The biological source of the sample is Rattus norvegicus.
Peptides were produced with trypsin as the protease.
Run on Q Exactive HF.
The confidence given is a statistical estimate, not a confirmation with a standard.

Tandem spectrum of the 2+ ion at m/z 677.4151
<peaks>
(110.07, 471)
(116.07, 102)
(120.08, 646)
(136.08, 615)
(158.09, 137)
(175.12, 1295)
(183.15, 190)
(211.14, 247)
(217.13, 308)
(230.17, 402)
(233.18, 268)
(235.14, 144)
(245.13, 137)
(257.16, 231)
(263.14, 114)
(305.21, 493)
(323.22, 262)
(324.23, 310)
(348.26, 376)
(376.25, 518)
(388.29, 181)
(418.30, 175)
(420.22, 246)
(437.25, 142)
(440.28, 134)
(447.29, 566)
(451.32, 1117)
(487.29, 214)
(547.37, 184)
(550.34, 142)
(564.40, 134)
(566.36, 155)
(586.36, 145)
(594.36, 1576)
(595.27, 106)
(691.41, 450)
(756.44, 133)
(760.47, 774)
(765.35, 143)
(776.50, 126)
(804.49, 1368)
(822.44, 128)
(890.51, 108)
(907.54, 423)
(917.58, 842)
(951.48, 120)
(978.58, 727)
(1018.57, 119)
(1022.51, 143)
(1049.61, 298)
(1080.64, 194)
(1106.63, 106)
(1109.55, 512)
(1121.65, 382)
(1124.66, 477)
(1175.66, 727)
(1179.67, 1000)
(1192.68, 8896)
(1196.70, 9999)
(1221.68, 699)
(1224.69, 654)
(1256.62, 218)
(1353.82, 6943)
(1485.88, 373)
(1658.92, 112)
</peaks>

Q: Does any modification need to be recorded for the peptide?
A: Yes, it bears a TMTpro tag on the N-terminus.

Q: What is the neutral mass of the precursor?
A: Take the m/z, subtract 1.00728, multiply what remains by 2, and you get 1352.816 Da.

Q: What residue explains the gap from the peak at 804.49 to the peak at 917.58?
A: The gap comes to 113.09. The residue that fits is leucine or isoleucine (L/I), residue mass 113.08.

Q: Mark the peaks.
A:
175.12: y1
437.25: y3
550.34: y4
760.47: y6
907.54: y7
978.58: y8
376.25: b1
447.29: b2
594.36: b3
691.41: b4
804.49: b5
917.58: b6
1080.64: b7
158.09: y1-NH3
257.16: y2-NH3
420.22: y3-NH3
890.51: y7-NH3
348.26: a1
566.36: a3
776.50: a5
1353.82: parent
324.23: int(PLL)
487.29: int(PLLY)
586.36: int(PLLYV)
120.08: imm F
136.08: imm Y
305.21: cleaved tag

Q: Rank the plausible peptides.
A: [TMTpro]-AAFPLLYVR - very strong

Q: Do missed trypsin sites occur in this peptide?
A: Zero.

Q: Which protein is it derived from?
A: eEF1A lysine and N-terminal methyltransferase (Mettl13, A0A8I5ZV13), residues 638 to 646.